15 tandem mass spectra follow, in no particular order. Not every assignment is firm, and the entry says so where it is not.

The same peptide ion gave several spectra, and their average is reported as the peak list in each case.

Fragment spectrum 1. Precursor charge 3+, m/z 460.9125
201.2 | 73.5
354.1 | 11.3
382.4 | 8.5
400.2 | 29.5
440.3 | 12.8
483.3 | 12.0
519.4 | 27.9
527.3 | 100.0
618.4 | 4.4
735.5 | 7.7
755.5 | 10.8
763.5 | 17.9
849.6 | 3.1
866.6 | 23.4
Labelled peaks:
527.3 → y4
866.6 → y7
519.4 → y9++
735.5 → y6-H2O
849.6 → y7-NH3
201.2 → a2
Match: VEN(deam)GNIILHTNR
Confidence: likely
Alternative assignments: VENGN(deam)IILHTNR, long shot
The doubt is over which residue is modified.
Source protein: Thioredoxin reductase (trxB, P0A9P4)

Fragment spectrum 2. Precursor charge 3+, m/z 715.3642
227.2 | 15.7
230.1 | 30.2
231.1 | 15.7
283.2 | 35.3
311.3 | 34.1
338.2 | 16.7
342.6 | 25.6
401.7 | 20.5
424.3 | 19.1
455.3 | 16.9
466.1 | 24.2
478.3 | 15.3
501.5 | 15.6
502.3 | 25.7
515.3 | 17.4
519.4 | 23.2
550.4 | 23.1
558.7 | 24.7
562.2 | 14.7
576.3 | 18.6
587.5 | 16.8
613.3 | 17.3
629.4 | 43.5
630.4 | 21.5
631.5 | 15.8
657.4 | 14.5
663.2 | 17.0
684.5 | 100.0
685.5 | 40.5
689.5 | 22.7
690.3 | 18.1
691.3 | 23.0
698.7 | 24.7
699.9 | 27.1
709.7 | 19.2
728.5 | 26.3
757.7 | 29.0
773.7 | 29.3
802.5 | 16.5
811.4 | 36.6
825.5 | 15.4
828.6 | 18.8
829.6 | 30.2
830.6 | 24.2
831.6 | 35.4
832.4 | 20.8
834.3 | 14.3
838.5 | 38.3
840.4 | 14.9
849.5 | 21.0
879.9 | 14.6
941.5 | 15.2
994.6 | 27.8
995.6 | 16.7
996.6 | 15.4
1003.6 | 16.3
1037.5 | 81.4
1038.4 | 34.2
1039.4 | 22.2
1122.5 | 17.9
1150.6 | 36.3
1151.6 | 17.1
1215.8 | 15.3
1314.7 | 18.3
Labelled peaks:
587.5 → y6
684.5 → y7
831.6 → y8
691.3 → b6
838.5 → b7
1037.5 → b9
519.4 → b9++
1150.6 → b10
657.4 → b11++
455.3 → y4-H2O or b8++
994.6 → y9 or y18++
709.7 → precursor-H2O+++
685.5 → y7 13C
832.4 → y8 13C
1038.4 → b9 13C
1151.6 → b10 13C
Match: RMGC(cam)VSFAQLYFPGGVINK
Confidence: very likely
Alternative assignments: -
Source protein: Exopolyphosphatase (ppx, P0AFL6)

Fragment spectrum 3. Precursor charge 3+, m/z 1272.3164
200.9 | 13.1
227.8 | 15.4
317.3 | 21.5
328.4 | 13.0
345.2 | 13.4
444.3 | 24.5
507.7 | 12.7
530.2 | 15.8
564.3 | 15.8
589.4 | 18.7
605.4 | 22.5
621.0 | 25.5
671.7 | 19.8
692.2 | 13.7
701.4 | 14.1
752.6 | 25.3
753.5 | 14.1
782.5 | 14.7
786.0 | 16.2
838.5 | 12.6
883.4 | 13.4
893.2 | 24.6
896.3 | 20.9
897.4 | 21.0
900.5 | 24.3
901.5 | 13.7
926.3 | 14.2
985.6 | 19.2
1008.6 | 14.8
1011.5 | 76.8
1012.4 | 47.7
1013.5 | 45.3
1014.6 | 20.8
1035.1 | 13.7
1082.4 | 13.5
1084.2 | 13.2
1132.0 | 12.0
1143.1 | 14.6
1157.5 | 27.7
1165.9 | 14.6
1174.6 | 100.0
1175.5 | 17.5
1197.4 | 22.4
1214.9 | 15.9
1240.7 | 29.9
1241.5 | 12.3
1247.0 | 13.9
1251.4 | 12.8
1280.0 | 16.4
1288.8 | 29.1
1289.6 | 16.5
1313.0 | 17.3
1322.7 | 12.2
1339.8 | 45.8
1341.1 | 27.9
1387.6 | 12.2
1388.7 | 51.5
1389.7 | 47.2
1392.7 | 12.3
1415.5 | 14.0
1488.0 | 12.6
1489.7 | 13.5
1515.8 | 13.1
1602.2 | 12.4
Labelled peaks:
317.3 → y3
605.4 → y6
752.6 → y7
1011.5 → y10
1174.6 → y11
1388.7 → y13
701.4 → b6
900.5 → b8
564.3 → b10++
1240.7 → b11
621.0 → b11++
1339.8 → b12
883.4 → b8-NH3
1322.7 → b12-NH3
444.3 → a4
985.6 → a9
753.5 → y7 13C
901.5 → b8 13C
1012.4 → y10 13C
1175.5 → y11 13C
1241.5 → b11 13C
1389.7 → y13 13C
Match: RITTDNAQINLVTQDVTSEDLVTLYGTTFNSSGLK
Confidence: very likely
Alternative assignments: -
Source protein: Lipopolysaccharide export system protein LptC (lptC, P0ADV9)

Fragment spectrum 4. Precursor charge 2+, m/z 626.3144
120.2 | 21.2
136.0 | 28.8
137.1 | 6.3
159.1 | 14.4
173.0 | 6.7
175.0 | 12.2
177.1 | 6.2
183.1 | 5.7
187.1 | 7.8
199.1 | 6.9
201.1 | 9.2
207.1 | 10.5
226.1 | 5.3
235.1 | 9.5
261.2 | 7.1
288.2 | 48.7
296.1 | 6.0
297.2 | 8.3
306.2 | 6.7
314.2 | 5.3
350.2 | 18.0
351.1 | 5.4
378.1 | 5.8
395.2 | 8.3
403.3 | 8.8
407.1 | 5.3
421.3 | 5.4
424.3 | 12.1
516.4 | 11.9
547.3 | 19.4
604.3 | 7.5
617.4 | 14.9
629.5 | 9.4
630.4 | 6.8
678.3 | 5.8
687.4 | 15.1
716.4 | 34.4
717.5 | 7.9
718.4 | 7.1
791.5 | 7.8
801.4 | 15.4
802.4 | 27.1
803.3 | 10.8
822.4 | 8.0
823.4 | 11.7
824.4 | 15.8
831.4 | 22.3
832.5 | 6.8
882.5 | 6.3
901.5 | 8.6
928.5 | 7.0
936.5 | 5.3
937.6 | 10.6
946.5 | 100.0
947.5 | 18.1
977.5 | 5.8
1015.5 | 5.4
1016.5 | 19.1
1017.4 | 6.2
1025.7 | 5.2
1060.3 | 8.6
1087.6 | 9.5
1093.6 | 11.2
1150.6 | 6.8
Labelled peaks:
175.0 → y1
288.2 → y2
403.3 → y3
516.4 → y4
629.5 → y5
716.4 → y6
946.5 → y8
1093.6 → y9
547.3 → y9++
1150.6 → y10
159.1 → b2
306.2 → b3
421.3 → b4
928.5 → y8-H2O
936.5 → a9
831.4 → y7 or b8-H2O
617.4 → precursor-H2O++
120.2 → immonium F
717.5 → y6 13C
947.5 → y8 13C
Match: TGFN(deam)DSLLDIR
Confidence: near certain
Alternative assignments: -
Source protein: D-tagatose-1,6-bisphosphate aldolase subunit GatZ (gatZ, P0C8J8)

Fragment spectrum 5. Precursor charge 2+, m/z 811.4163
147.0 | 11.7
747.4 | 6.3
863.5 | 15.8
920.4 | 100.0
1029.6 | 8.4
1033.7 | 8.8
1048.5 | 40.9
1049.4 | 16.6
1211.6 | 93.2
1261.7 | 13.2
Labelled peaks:
147.0 → y1
863.5 → y8
920.4 → y9
1048.5 → y10
1211.6 → y11
1029.6 → b10-NH3
1049.4 → y10 13C
Match: SLPIYQGGMVN(deam)SQVK
Confidence: very likely
Alternative assignments: -
Source protein: Outer membrane protein TolC (tolC, P02930)

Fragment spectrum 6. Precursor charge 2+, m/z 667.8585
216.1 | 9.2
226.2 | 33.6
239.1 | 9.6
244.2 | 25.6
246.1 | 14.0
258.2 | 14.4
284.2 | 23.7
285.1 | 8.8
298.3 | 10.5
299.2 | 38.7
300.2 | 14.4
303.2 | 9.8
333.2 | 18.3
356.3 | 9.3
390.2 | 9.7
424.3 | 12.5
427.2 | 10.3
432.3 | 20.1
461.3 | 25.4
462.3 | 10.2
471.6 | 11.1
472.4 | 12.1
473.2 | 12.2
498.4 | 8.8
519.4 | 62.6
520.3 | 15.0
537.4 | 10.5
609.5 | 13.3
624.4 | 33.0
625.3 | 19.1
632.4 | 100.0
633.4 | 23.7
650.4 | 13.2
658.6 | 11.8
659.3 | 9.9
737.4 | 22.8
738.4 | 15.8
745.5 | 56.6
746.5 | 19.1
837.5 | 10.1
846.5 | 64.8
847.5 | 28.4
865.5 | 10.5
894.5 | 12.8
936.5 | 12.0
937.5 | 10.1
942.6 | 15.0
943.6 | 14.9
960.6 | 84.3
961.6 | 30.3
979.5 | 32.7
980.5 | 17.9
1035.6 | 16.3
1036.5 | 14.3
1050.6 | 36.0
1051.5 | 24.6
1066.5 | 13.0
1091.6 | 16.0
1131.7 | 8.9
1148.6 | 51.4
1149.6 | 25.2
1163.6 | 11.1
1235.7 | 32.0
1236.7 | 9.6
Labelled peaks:
246.1 → y2
333.2 → y3
432.3 → y4
519.4 → y5
632.4 → y6
745.5 → y7
846.5 → y8
960.6 → y9
1091.6 → y10
1148.6 → y11
1235.7 → y12
244.2 → b3
942.6 → y9-H2O
1131.7 → y11-NH3
226.2 → b3-H2O
216.1 → a3
461.3 → a5
520.3 → y5 13C
633.4 → y6 13C
746.5 → y7 13C
847.5 → y8 13C
961.6 → y9 13C
1149.6 → y11 13C
1236.7 → y12 13C
Match: VSGMNTLLSVSAR
Confidence: near certain
Alternative assignments: -
Source protein: Probable zinc protease PqqL (pqqL, P31828)

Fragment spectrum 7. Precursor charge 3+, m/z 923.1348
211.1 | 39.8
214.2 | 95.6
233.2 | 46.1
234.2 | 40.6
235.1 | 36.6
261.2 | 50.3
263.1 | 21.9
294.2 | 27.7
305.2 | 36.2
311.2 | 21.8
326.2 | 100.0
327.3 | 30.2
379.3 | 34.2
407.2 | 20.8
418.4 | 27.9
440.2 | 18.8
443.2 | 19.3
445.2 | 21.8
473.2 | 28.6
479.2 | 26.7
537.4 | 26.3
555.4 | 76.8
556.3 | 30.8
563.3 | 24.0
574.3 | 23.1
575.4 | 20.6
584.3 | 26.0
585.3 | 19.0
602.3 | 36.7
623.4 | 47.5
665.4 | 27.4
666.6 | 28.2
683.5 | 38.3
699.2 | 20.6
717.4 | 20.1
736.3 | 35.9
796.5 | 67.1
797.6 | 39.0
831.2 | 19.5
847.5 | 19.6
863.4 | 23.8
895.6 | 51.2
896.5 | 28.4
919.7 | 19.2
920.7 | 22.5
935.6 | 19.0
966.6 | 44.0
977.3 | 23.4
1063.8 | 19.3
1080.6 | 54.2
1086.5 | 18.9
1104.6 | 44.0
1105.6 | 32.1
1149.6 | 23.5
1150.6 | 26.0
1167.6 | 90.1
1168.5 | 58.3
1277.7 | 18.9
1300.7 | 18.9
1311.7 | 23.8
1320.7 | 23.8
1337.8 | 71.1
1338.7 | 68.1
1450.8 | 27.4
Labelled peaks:
234.2 → y2
305.2 → y3
418.4 → y4
555.4 → y5
683.5 → y6
796.5 → y7
895.6 → y8
966.6 → y9
1080.6 → y10
1167.6 → y11
1337.8 → y13
1450.8 → y14
919.7 → y18++
977.3 → y19++
1277.7 → y24++
214.2 → b2
311.2 → b3
665.4 → y6-H2O
1149.6 → y11-H2O
1150.6 → y11-NH3
294.2 → b3-NH3
407.2 → b4-NH3
584.3 → y11++ or y17+++
717.4 → y14-NH3++ or y14-H2O++
556.3 → y5 13C
797.6 → y7 13C
896.5 → y8 13C
1168.5 → y11 13C
1338.7 → y13 13C
Match: VNPIDFEN(deam)SEGNLGLSNAVLQHLASK
Confidence: likely
Alternative assignments: VNPIDFENSEGN(deam)LGLSNAVLQHLASK, long shot
The doubt is over which residue is modified.
Source protein: Adenylosuccinate lyase (purB, P0AB89)

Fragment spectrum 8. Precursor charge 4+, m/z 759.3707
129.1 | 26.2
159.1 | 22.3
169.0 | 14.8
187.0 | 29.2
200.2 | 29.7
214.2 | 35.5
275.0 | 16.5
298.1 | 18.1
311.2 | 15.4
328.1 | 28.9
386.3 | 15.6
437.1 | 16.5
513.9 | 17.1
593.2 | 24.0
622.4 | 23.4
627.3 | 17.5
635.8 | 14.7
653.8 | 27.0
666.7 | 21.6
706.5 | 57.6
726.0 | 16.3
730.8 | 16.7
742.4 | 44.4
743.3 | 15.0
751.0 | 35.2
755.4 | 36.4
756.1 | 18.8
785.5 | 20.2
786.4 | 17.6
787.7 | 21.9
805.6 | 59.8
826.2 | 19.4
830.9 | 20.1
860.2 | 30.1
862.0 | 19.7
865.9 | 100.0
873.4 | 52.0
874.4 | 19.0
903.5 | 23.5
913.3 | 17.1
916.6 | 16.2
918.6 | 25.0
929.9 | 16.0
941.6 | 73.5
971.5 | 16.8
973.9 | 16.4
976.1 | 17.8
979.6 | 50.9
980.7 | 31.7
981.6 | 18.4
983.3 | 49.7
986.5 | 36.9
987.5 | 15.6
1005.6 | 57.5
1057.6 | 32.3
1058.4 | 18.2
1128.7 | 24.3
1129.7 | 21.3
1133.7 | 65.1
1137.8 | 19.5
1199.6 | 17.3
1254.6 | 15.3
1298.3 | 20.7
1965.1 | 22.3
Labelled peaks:
275.0 → y2
627.3 → y5
742.4 → y6
873.4 → y7
986.5 → y8
1057.6 → y9
1128.7 → y10
1199.6 → y11
653.8 → y17+++
751.0 → y19+++
865.9 → y22+++
903.5 → y23+++
214.2 → b2
328.1 → b3
785.5 → b7
862.0 → b14++
918.6 → b15++
129.1 → y1-H2O
386.3 → y3-NH3
311.2 → b3-NH3
743.3 → y6 13C
874.4 → y7 13C
987.5 → y8 13C
1129.7 → y10 13C
Match: VNNLSEQYKEMKEELAAALMDSHQQK
Confidence: near certain
Alternative assignments: -
Source protein: Probable protease SohB (sohB, P0AG14)

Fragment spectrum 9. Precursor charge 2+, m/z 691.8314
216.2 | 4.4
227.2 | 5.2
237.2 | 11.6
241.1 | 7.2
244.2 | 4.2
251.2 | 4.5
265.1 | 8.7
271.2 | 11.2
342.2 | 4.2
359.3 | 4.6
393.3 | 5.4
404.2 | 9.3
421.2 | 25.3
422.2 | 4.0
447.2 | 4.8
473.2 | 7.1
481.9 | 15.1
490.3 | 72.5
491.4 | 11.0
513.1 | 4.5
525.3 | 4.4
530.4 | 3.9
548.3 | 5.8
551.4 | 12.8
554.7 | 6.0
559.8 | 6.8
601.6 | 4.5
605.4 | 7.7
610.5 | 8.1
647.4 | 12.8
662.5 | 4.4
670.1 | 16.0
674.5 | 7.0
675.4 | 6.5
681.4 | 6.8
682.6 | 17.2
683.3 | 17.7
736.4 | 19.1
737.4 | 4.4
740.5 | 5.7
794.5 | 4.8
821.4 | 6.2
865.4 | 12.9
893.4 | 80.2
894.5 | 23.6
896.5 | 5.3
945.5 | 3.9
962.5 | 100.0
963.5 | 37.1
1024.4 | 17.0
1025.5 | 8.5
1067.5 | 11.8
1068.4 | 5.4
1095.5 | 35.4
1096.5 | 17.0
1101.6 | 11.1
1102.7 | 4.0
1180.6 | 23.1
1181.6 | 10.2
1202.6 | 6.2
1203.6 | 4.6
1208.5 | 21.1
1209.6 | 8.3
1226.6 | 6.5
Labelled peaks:
359.3 → y3
490.3 → y4
605.4 → y5
736.4 → y6
865.4 → y7
962.5 → y8
481.9 → y8++
559.8 → y9++
610.5 → y10++
265.1 → b2
421.2 → b3
647.4 → b5
893.4 → b7
1024.4 → b8
1095.5 → b9
1208.5 → b10
271.2 → y2-NH3
342.2 → y3-NH3
945.5 → y8-NH3
1101.6 → y9-NH3
1202.6 → y10-NH3
404.2 → b3-NH3
237.2 → a2
393.3 → a3
1067.5 → a9
1180.6 → a10
422.2 → b3 13C
491.4 → y4 13C
737.4 → y6 13C
894.5 → b7 13C
963.5 → y8 13C
1025.5 → b8 13C
1096.5 → b9 13C
1102.7 → y9-NH3 13C
1203.6 → y10-NH3 13C
1209.6 → b10 13C
Match: YTRPEMDMAIR
Confidence: near certain
Alternative assignments: -
Source protein: Probable phosphoribulokinase (prkB, P0AEX5)

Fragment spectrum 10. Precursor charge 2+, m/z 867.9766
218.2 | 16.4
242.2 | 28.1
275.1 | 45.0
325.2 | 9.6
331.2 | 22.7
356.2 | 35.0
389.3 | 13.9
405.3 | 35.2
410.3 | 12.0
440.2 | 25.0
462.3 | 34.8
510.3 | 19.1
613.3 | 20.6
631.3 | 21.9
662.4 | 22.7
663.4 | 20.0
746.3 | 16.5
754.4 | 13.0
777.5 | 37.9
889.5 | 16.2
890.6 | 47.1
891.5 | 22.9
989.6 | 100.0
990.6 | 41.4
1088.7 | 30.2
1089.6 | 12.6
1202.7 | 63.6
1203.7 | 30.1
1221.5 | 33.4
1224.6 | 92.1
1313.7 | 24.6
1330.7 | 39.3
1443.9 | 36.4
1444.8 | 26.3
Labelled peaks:
218.2 → y2
331.2 → y3
462.3 → y4
662.4 → y6
777.5 → y7
389.3 → y7++
890.6 → y8
989.6 → y9
1088.7 → y10
1202.7 → y11
1330.7 → y12
1443.9 → y13
405.3 → b3
746.3 → b6
1313.7 → y12-NH3
275.1 → b2-NH3
891.5 → y8 13C
990.6 → y9 13C
1089.6 → y10 13C
1203.7 → y11 13C
1444.8 → y13 13C
Match: YQIQNVVLDTVMLAK
Confidence: near certain
Alternative assignments: -
Source protein: Hydroxymethylpyrimidine/phosphomethylpyrimidine kinase (thiD, P76422)

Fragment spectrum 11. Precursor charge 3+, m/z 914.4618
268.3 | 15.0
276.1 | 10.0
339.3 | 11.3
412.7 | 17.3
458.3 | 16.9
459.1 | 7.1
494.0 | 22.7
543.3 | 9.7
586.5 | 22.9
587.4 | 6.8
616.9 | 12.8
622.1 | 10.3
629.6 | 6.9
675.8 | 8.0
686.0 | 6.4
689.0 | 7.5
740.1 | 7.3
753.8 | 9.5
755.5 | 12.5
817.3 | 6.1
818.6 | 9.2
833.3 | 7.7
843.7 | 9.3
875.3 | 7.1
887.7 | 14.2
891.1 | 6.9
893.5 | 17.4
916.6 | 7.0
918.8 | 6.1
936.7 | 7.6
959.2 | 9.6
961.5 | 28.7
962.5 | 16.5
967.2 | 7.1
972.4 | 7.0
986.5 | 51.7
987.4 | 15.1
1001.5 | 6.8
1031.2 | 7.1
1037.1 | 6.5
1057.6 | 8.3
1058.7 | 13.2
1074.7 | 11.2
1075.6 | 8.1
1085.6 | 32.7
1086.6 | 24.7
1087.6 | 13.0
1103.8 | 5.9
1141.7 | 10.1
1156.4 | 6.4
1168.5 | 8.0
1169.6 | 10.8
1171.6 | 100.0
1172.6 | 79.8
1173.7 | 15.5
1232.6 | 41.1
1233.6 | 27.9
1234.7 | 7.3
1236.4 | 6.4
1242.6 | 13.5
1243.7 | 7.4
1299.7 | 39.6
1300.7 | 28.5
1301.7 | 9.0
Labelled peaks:
276.1 → y2
817.3 → y7
961.5 → y9
1074.7 → y10
1171.6 → y11
586.5 → y11++
1242.6 → y12
622.1 → y12++
1299.7 → y13
755.5 → y15++
458.3 → b8++
986.5 → b9
494.0 → b9++
1085.6 → b10
543.3 → b10++
1232.6 → b11
616.9 → b11++
891.1 → b17++
962.5 → y9 13C
987.4 → b9 13C
1075.6 → y10 13C
1086.6 → b10 13C
1172.6 → y11 13C
1243.7 → y12 13C
1300.7 → y13 13C
Match: RLEEVGC(cam)AAVM(ox)PLGAPIGSNQGLETR
Confidence: near certain
Alternative assignments: -
Source protein: Thiazole synthase (thiG, P30139)

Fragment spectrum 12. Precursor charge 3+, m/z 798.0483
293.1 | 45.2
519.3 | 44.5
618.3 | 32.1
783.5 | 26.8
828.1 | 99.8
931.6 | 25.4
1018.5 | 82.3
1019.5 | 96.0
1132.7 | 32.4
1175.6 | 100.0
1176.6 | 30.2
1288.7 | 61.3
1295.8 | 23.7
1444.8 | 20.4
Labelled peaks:
519.3 → y4
783.5 → y6
1175.6 → y10
1288.7 → y11
1444.8 → y13
828.1 → y15++
293.1 → b2
1176.6 → y10 13C
Match: YEEDNSPLGVIGSFTYTEKSR
Confidence: very likely
Alternative assignments: -
Source protein: Outer membrane protein X (ompX, P0A917)

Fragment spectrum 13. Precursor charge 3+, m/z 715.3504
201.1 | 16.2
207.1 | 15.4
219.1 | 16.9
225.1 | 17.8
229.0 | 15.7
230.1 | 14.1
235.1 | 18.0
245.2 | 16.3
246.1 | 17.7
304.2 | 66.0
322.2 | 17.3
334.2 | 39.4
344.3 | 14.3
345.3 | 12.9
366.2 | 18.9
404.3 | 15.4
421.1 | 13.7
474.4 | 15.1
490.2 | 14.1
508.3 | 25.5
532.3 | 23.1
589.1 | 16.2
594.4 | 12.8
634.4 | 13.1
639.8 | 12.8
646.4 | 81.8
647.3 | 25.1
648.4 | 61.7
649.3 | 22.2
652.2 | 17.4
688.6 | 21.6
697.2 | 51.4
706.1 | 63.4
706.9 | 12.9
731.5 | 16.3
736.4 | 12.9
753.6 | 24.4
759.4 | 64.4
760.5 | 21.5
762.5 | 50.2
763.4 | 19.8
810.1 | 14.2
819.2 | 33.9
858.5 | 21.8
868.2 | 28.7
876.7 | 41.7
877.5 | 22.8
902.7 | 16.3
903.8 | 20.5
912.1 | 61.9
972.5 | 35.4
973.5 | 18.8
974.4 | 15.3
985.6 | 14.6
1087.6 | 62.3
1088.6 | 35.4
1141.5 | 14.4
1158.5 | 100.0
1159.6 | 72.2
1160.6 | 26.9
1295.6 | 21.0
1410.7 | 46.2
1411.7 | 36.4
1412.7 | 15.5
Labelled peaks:
404.3 → y3
532.3 → y4
646.4 → y5
759.4 → y6
858.5 → y7
972.5 → y8
1087.6 → y9
1158.5 → y10
1295.6 → y11
648.4 → y11++
1410.7 → y12
706.1 → y12++
762.5 → y13++
819.2 → y14++
876.7 → y15++
912.1 → y16++
322.2 → b3
508.3 → b5
810.1 → y14-H2O++
304.2 → b3-H2O
490.2 → b5-H2O
985.6 → y17++ or b18++
647.3 → y5 13C
760.5 → y6 13C
973.5 → y8 13C
1088.6 → y9 13C
1159.6 → y10 13C
1411.7 → y12 13C
Match: SSFADILN(deam)HADNVINQQTR
Confidence: very likely
Alternative assignments: SSFADILNHADN(deam)VINQQTR, long shot
The doubt is over which residue is modified.
Source protein: Soluble pyridine nucleotide transhydrogenase (sthA, P27306)

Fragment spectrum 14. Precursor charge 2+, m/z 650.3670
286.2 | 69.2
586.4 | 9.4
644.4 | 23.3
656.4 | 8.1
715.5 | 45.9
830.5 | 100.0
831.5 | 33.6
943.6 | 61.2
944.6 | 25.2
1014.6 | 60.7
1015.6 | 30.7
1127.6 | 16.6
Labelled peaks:
644.4 → y5
715.5 → y6
830.5 → y7
943.6 → y8
1014.6 → y9
1127.6 → y10
286.2 → b3
656.4 → b7
831.5 → y7 13C
944.6 → y8 13C
1015.6 → y9 13C
Match: TALAIDAIIN(deam)QR
Confidence: near certain
Alternative assignments: -
Source protein: ATP synthase subunit alpha (atpA, P0ABB0)

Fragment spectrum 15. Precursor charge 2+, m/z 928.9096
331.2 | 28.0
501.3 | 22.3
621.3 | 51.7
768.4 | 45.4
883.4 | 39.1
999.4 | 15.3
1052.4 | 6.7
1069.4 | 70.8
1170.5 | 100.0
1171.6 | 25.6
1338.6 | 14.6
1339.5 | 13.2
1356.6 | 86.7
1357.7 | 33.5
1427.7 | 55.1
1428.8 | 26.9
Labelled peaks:
621.3 → y6
768.4 → y7
883.4 → y8
1069.4 → y10
1170.5 → y11
1356.6 → y12
1427.7 → y13
501.3 → b5
1052.4 → y10-NH3
1338.6 → y12-H2O
1171.6 → y11 13C
1339.5 → y12-H2O 13C
1357.7 → y12 13C
1428.8 → y13 13C
Match: VMAQAWTADDFGSNESK
Confidence: very likely
Alternative assignments: -
Source protein: Alpha-2-macroglobulin (yfhM, P76578)

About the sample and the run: Biological source: Escherichia coli. Fragmentation: HCD. Fragment tolerance: 0.5 m/z.